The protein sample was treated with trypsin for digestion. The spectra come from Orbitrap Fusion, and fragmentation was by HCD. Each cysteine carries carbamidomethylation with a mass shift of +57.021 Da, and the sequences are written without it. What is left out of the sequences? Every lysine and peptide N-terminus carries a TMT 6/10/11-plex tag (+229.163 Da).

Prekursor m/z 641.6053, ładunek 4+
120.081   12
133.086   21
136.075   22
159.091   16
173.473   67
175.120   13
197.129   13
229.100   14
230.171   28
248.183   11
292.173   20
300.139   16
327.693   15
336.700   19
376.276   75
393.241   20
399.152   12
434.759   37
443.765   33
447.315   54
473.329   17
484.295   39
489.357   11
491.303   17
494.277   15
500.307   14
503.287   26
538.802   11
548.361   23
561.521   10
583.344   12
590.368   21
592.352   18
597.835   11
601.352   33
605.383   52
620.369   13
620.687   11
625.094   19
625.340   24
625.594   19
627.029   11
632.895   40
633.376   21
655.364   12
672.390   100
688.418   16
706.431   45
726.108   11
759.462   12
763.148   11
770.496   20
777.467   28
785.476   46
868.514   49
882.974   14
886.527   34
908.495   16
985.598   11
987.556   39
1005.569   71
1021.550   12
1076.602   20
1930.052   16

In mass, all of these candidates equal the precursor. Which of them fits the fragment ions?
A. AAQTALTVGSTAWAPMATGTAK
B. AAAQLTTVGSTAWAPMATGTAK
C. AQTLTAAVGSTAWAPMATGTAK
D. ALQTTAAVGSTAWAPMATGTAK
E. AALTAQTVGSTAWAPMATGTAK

A (AAQTALTVGSTAWAPMATGTAK). The b and y ion matches total 16 for A, 14 for B, 13 for C, 13 for D and 14 for E.

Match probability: 0.99
Annotated peaks: 376.276 y1 +K, 447.315 y2 +A, 548.361 y3 +T, 605.383 y4 +G, 706.431 y5 +T, 777.467 y6 +A, 1005.569 y8 +PM, 503.287 y8^2, 1076.602 y9 +A, 538.802 y9^2, 500.307 b3 +AAQ, 601.352 b4 +T, 672.390 b5 +A, 785.476 b6 +L, 886.527 b7 +T, 985.598 b8 +V, 688.418 y5-H2O, 759.462 y6-H2O, 987.556 y8-H2O, 494.277 y8-H2O^2, 583.344 b4-H2O, 655.364 b5-NH3, 868.514 b7-H2O, 229.100 int. PM, 300.139 int. APM, 159.091 W immonium, 230.171 intact tag